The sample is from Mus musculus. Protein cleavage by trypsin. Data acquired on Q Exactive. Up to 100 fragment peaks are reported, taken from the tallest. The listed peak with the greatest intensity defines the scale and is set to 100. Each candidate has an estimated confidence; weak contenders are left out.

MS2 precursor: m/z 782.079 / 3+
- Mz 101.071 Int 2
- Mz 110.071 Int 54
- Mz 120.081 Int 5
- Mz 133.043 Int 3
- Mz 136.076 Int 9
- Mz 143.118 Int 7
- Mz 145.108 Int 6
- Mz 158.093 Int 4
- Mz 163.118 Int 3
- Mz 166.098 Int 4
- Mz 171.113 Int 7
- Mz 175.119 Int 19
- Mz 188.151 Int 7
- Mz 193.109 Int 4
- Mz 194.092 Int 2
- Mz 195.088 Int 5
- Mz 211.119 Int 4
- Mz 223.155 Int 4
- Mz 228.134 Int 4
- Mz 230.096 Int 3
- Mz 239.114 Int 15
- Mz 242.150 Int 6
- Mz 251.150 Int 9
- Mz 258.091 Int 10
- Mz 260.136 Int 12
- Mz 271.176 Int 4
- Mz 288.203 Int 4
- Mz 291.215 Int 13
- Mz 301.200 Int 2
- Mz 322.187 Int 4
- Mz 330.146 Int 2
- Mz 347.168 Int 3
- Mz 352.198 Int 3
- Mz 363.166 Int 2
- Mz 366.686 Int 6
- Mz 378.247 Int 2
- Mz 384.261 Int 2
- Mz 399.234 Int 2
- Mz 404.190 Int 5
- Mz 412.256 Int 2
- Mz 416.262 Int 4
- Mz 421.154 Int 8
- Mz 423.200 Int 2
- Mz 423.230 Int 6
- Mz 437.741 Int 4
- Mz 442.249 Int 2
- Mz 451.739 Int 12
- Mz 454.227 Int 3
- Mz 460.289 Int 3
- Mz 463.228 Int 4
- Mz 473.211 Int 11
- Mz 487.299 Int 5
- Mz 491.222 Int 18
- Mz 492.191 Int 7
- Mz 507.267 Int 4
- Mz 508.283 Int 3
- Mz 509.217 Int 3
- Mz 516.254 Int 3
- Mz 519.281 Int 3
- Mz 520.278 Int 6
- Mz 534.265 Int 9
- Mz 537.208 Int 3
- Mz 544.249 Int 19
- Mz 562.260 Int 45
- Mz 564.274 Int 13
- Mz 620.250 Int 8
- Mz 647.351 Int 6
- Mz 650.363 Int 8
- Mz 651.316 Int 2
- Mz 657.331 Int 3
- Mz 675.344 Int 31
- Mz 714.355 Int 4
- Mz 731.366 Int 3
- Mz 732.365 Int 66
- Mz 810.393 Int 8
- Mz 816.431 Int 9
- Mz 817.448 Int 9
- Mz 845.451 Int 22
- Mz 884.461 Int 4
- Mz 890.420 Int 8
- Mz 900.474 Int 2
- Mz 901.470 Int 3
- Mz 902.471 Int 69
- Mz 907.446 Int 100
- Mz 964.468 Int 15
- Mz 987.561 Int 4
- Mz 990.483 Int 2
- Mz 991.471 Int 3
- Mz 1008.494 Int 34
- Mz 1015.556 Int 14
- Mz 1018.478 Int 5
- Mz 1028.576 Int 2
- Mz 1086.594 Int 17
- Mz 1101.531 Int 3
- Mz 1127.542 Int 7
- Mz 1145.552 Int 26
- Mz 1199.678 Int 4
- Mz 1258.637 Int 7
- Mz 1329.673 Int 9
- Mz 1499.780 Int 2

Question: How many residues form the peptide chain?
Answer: The peptide is 21 residues long.

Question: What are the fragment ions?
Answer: 175.119: y1, 288.203: y2, 416.262: y3, 487.299: y4, 650.363: y5, 810.393: y6, 907.446: y7, 454.227: y7²⁺, 1008.494: y8, 1145.552: y9, 1258.637: y10, 1329.673: y11, 1499.780: y13, 260.136: b1, 347.168: b2, 404.190: b3, 491.222: b4, 562.260: b5, 675.344: b6, 732.365: b7, 845.451: b8, 902.471: b9, 1015.556: b10, 1086.594: b11, 1199.678: b12, 158.093: y1-NH3, 271.176: y2-NH3, 399.234: y3-NH3, 890.420: y7-NH3, 990.483: y8-H2O, 991.471: y8-NH3, 1127.542: y9-H2O, 564.274: y9-H2O²⁺, 473.211: b4-H2O, 544.249: b5-H2O, 657.331: b6-H2O, 714.355: b7-H2O, 884.461: b9-H2O, 463.228: a4, 534.265: a5, 647.351: a6, 987.561: a10, 143.118: LG-CO internal, 171.113: LG internal, 211.119: HT-CO internal, 223.155: LH-CO internal, 228.134: GLG internal, 230.096: PC(cam)-CO internal, 239.114: HT internal, 242.150: QI internal, 251.150: LH internal, 258.091: PC(cam) internal, 322.187: ALH internal, 352.198: LHT internal, 363.166: YAQ internal, 421.154: PC(cam)Y internal, 492.191: PC(cam)YA internal, 620.250: PC(cam)YAQ internal, 101.071: immonium Q, 110.071: immonium H, 133.043: immonium C(cam), 136.076: immonium Y, 145.108: cleaved tag

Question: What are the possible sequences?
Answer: (itraq4)-DSGSALGLGIALHTPC(cam)YAQIR
ID confidence: 99%
Also possible: none

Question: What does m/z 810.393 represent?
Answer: The ion at m/z 810.393 is y6, corresponding to the last 6 residues (CYAQIR), charge 1+.

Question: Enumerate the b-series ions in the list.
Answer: b1, b2, b3, b4, b5, b6, b7, b8, b9, b10, b11 and b12.

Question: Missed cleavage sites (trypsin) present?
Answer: No missed sites.